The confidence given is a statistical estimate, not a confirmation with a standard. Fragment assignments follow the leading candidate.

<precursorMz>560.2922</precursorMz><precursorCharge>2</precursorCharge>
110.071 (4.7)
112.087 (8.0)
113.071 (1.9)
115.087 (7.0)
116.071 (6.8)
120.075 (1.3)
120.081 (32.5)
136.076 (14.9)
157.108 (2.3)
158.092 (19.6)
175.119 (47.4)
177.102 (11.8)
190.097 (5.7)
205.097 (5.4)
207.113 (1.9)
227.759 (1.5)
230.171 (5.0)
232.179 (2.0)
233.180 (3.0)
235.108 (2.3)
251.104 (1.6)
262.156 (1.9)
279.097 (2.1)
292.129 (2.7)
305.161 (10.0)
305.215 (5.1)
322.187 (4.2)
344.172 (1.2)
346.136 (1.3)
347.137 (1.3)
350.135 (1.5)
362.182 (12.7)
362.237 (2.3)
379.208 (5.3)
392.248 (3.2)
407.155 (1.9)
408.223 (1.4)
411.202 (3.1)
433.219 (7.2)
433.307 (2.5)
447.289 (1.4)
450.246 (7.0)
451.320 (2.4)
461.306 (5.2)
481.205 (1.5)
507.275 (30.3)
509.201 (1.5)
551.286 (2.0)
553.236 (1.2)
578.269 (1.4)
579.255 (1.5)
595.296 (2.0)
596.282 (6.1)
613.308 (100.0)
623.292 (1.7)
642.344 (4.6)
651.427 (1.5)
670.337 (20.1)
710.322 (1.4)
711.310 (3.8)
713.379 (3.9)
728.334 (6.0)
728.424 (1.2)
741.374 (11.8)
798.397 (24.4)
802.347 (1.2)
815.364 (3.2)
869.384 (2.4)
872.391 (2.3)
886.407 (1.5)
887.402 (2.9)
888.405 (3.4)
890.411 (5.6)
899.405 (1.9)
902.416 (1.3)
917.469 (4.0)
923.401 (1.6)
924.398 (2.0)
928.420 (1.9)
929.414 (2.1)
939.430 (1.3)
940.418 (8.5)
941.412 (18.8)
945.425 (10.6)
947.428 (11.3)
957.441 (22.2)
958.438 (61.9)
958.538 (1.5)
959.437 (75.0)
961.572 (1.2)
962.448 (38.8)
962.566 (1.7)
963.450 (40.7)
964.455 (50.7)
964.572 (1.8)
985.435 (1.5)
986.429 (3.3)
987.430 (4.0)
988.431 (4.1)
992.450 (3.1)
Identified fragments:
  175.12 y1 +R
  322.19 y2 +F
  379.21 y3 +G
  450.25 y4 +A
  613.31 y5 +Y
  728.33 y6 +D
  392.25 b1 +[TMTpro]-S
  507.28 b2 +D
  670.34 b3 +Y
  741.37 b4 +A
  798.40 b5 +G
  157.11 y1-H2O
  158.09 y1-NH3
  305.16 y2-NH3
  362.18 y3-NH3
  433.22 y4-NH3
  596.28 y5-NH3
  710.32 y6-H2O
  711.31 y6-NH3
  642.34 a3
  713.38 a4
  551.29 p-H2O^2
  177.10 internal GF-CO
  205.10 internal GF
  207.11 internal YA-CO
  235.11 internal YA
  251.10 internal DY-CO
  279.10 internal DY
  292.13 internal YAG
  350.14 internal DYA
  407.16 internal DYAG
  112.09 R-NH3 immonium
  120.08 F immonium
  136.08 Y immonium
  305.22 intact tag
Top hit: [TMTpro]-SDYAGFR
Assignment confidence: 99%
Alternative assignments: nothing close
Calculated monoisotopic mass: 1118.5681 Da; Precursor error: +1.5 ppm; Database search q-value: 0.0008; From protein: Structural maintenance of chromosomes flexible hinge domain-containing protein 1 (SMCHD1, A6NHR9); Residues whose order the peaks leave open: none

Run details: The sample is from Homo sapiens. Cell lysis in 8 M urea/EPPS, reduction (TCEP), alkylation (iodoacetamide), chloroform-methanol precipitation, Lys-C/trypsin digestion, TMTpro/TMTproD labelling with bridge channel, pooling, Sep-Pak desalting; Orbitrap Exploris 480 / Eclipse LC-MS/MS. Recorded for this sample: material: cells. Proteolysis was carried out with trypsin. Fragmentation by HCD.